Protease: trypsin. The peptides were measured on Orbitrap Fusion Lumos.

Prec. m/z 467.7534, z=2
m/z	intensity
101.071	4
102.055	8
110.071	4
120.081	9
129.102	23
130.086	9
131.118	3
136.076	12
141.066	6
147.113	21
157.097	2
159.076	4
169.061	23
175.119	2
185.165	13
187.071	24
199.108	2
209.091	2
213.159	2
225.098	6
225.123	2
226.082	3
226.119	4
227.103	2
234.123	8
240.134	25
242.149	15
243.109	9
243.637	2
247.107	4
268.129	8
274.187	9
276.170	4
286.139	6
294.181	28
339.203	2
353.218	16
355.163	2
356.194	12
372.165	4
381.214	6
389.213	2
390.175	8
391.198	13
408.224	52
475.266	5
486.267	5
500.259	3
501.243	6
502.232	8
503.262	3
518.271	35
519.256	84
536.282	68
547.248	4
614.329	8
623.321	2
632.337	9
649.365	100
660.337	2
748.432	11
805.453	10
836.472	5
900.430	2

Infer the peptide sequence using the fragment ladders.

The precursor at m/z 467.7534, charge 2+, has a neutral mass of 933.492 Da.

Stepping through the y ions from the C-terminus, beginning from water plus a proton (19.018):
y1 147.113: +128.095 = K
y2 294.181: +147.068 = F
y3 408.224: +114.043 = N
y4 536.282: +128.058 = Q
y5 649.365: +113.083 = L/I
y6 748.432: +99.067 = V
y7 805.453: +57.021 = G
What is left from the last y ion to MH+: 129.05 = E

b series, N-terminal residue first, counted from a proton (1.007):
b ion 187.071: +186.064 = a gap that may be W, or A + D, or E + G (this step gives no order)
b ion 286.139: +99.068 = V

This spectrum was matched to EGVIQNFK, which has a computed mass of 933.492 Da. The steps do not tell L from I, so the letters chosen there are not shown by the ladders.

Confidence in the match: confident
Matched peaks: 101.071: imm(Q); 102.055: a(1); 120.081: imm(F); 129.102: y(1)-H2O; 130.086: y(1)-NH3; 147.113: y(1); 157.097: internal GV; 159.076: a(2); 169.061: b(2)-H2O; 185.165: internal VI-CO; 187.071: b(2); 213.159: internal VI; 242.149: internal IQ; 243.109: internal QN; 268.129: b(3)-H2O; 276.170: y(2)-H2O; 286.139: b(3); 294.181: y(2); 356.194: internal IQN; 381.214: b(4)-H2O; 390.175: internal QNF; 391.198: y(3)-NH3; 408.224: y(3); 503.262: internal IQNF; 518.271: y(4)-H2O; 519.256: y(4)-NH3; 536.282: y(4); 632.337: y(5)-NH3; 649.365: y(5); 748.432: y(6); 805.453: y(7)